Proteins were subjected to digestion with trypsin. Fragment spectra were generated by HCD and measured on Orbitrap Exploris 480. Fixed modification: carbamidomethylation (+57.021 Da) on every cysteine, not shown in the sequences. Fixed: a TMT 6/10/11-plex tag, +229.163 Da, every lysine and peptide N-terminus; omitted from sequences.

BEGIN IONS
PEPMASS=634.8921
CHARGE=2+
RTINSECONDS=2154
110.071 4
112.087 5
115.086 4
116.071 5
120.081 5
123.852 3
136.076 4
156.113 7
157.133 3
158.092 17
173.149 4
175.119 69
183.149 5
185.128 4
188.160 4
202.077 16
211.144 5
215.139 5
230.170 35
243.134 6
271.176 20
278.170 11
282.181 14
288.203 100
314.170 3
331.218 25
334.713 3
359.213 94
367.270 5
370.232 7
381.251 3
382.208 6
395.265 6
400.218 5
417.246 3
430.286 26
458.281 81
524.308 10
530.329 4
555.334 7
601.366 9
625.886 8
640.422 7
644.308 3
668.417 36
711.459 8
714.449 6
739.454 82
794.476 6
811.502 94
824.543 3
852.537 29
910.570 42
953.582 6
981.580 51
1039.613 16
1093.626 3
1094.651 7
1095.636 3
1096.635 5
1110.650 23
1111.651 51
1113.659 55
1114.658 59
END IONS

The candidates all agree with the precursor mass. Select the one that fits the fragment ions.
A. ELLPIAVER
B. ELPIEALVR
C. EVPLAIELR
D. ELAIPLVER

Best fit: C

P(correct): 99%
Annotated peaks:
112.09: Imm-R-NH3
157.13: LA-CO internal
158.09: y1-NH3
175.12: y1
183.15: PL-CO internal
185.13: LA internal
211.14: PL internal
215.14: IE-CO internal
230.17: tag ion
243.13: IE internal
271.18: y2-NH3
282.18: PLA internal
288.20: y2
314.17: AIE internal
331.22: a1
359.21: b1
381.25: VPLA internal
395.27: PLAI internal
400.22: y3-NH3
417.25: y3
430.29: a2
458.28: b2
524.31: PLAIE internal
530.33: y4
555.33: b3
601.37: y5
625.89: p-H2O(2+)
640.42: a4
668.42: b4
711.46: a5
714.45: y6
739.45: b5
794.48: y7-NH3
811.50: y7
824.54: a6
852.54: b6
910.57: y8
953.58: a7
981.58: b7